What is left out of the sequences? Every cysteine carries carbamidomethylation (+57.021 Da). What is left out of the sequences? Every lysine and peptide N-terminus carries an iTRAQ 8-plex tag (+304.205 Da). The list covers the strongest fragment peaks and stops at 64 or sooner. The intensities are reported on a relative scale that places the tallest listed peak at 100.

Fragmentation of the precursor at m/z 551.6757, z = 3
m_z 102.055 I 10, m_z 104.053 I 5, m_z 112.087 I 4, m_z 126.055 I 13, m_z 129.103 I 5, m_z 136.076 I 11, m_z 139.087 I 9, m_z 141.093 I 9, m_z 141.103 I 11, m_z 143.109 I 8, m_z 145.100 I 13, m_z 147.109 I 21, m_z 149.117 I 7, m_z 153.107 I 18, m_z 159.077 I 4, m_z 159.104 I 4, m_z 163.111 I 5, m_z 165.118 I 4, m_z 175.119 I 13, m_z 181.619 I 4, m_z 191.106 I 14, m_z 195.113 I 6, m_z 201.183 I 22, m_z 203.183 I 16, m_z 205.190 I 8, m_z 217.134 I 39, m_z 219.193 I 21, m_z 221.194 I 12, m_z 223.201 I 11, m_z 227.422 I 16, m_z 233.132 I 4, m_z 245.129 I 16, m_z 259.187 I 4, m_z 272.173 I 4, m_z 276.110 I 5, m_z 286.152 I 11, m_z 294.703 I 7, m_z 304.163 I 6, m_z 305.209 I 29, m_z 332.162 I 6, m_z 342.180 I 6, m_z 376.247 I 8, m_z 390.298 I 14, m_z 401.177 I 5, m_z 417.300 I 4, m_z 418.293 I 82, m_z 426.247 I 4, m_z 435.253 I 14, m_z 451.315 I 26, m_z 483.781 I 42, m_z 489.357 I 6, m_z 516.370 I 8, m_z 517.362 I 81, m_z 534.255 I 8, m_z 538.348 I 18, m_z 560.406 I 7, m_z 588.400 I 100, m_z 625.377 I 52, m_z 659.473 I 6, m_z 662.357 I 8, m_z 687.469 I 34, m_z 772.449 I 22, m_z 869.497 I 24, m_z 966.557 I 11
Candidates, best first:
  IVAVPPFSSK (very strong)
Mods: only the fixed ones
Monoisotopic mass: 1652.0123 Da
Mass error: -4.2 ppm
Share of listed intensity explained: 62%
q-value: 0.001
Measured neutral mass: 1652.005 Da
Residues whose order the peaks leave open: none
Fragment matches: 588.400 = b3 | 418.293 = b1 | 517.362 = b2 | 625.377 = y3 | 483.781 = y6^2 | 217.134 = internal PF-CO | 687.469 = b4 | 305.209 = tag ion | 451.315 = y1 | 869.497 = y5 | 772.449 = y4 | 538.348 = y2 | 245.129 = internal PF | 390.298 = a1 | 435.253 = y5^2 | 966.557 = y6 | 560.406 = a3 | 195.113 = internal PP | 659.473 = a4 | 342.180 = internal PPF | 426.247 = y5-H2O^2

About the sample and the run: In terms of species, the sample is from Capra hircus. The peptides result from digestion with trypsin. Tandem mass spectra were obtained on Q Exactive HF.